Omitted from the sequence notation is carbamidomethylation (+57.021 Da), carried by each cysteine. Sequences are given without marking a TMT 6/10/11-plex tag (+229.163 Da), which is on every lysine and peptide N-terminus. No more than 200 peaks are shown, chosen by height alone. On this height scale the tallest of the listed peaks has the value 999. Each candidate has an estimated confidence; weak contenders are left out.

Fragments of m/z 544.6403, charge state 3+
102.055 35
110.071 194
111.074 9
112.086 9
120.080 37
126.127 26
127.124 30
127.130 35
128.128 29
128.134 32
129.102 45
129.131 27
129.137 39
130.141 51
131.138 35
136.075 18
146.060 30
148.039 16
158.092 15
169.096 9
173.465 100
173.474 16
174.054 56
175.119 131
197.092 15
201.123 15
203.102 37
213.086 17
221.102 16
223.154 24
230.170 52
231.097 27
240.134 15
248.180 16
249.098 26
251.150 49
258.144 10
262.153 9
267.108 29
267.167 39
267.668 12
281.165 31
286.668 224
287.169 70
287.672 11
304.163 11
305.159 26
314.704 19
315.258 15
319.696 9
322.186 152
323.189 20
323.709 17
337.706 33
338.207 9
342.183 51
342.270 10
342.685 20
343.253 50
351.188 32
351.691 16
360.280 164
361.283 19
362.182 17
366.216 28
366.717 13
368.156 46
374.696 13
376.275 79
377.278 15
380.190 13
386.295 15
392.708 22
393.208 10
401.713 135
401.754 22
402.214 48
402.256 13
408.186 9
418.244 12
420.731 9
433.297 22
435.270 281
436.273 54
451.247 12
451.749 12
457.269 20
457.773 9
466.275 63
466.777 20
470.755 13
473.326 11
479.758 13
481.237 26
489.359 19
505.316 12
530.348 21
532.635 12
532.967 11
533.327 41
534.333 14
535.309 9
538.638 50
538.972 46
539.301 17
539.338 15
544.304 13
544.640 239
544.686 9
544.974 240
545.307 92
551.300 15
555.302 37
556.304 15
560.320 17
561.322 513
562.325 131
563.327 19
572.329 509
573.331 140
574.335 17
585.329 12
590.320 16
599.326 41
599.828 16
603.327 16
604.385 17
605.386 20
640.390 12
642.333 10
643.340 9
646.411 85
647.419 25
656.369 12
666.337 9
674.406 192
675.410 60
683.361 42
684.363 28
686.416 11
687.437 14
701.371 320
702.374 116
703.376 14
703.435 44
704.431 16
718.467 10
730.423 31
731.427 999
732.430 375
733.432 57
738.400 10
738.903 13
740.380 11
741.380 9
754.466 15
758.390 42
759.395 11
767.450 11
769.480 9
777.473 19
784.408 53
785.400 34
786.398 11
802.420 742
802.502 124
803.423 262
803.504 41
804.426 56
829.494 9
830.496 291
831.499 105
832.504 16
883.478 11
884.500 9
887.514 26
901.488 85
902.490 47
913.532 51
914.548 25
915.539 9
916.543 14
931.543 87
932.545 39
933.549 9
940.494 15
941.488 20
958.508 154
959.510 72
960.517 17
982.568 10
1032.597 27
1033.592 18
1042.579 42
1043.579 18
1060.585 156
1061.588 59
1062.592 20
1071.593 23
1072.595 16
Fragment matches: E immonium at 102.055 | H immonium at 110.071 | H immonium 13C at 111.074 | R-NH3 immonium at 112.086 | F immonium at 120.080 | tag reporter at 126.127 | tag reporter at 127.124 | tag reporter at 127.130 | tag reporter at 128.128 | tag reporter at 128.134 | tag reporter at 129.131 | tag reporter at 129.137 | tag reporter at 130.141 | tag reporter at 131.138 | y1-NH3 at 158.092 | y1 at 175.119 | int. VT at 201.123 | int. TE-CO at 203.102 | int. TE-H2O at 213.086 | int. HL-CO at 223.154 | tag ion at 230.170 | int. TE at 231.097 | int. GVT-H2O at 240.134 | int. EH-H2O at 249.098 | int. HL at 251.150 | int. GVT at 258.144 | int. EH at 267.108 | y4++ at 286.668 | y4++ 13C at 287.169 | y4++ 13C2 at 287.672 | y2-NH3 at 305.159 | a1 at 315.258 | y2 at 322.186 | y2 13C at 323.189 | y5-H2O++ at 342.183 | y5-H2O++ 13C at 342.685 | b1 at 343.253 | y5++ at 351.188 | y5++ 13C at 351.691 | int. EHL-H2O at 362.182 | int. TEH at 368.156 | int. EHL at 380.190 | y6-H2O++ at 392.708 | y6-H2O++ 13C at 393.208 | y6++ at 401.713 | y6++ 13C at 402.214 | y3-NH3 at 418.244 | y3 at 435.270 | y3 13C at 436.273 | y7++ at 451.247 | y7++ 13C at 451.749 | y8-H2O++ at 470.755 | y8++ at 479.758 | int. TEHL at 481.237 | a2 at 533.327 | a2 13C at 534.333 | prec-H2O+++ at 538.638 | prec-H2O+++ 13C at 538.972 | prec-H2O+++ 13C2 at 539.301 | prec+++ at 544.640 | prec+++ 13C at 544.974 | prec+++ 13C2 at 545.307 | y4-NH3 at 555.302 | y4-NH3 13C at 556.304 | b2 at 561.322 | b2 13C at 562.325 | b2 13C2 at 563.327 | y4 at 572.329 | y4 13C at 573.331 | y4 13C2 at 574.335 | b8-H2O++ at 590.320 | b8++ at 599.326 | b8++ 13C at 599.828 | a3 at 646.411 | a3 13C at 647.419 | b3 at 674.406 | b3 13C at 675.410 | y5-H2O at 683.361 | y5-H2O 13C at 684.363 | y5 at 701.371 | y5 13C at 702.374 | y5 13C2 at 703.376 | a4 at 703.435 | a4 13C at 704.431 | b4 at 731.427 | b4 13C at 732.430 | b4 13C2 at 733.432 | y6-H2O at 784.408 | y6 at 802.420 | a5 at 802.502 | y6 13C at 803.423 | a5 13C at 803.504 | y6 13C2 at 804.426 | b5 at 830.496 | b5 13C at 831.499 | b5 13C2 at 832.504 | y7-H2O at 883.478 | y7 at 901.488 | y7 13C at 902.490 | b6-H2O at 913.532 | b6 at 931.543 | b6 13C at 932.545 | b6 13C2 at 933.549 | y8-H2O at 940.494 | y8-NH3 at 941.488 | y8 at 958.508 | y8 13C at 959.510 | y8 13C2 at 960.517 | a7 at 1032.597 | a7 13C at 1033.592 | b7-H2O at 1042.579 | b7-H2O 13C at 1043.579 | b7 at 1060.585 | b7 13C at 1061.588 | b7 13C2 at 1062.592 | y9 at 1071.593 | y9 13C at 1072.595
Candidate: LW[+31.9898]LGVTEHLFR (high)
Formula: C74[13C]4H119N18[15N]O19
Calculated monoisotopic mass: 1630.9034 Da
Mass error: -2.7 ppm
Backbone bonds with an ion: 10 of 10
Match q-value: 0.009
Protein: Prephenate dehydrogenase [NADP(+)] (CTHT_0027030, G0S6V7)
Species: Chaetomium thermophilum
Measured neutral mass: 1630.899 Da
Order not shown by the fragments: none

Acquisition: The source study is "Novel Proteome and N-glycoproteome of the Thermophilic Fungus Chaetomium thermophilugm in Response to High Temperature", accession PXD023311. Organism(s): Thermochaetoides thermophila. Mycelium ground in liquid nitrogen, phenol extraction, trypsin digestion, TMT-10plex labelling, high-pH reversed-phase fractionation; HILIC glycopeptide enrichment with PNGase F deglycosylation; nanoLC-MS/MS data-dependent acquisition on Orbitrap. Recorded for this sample: strain: CGMCC 3.17990; material: mycelium; medium: CCM medium; time: 3 days growth; temperature: 30, 50 and 55 °C mixed in one TMT set; fraction: 17. For digestion, trypsin was used. Acquisition: HCD on Q Exactive Plus.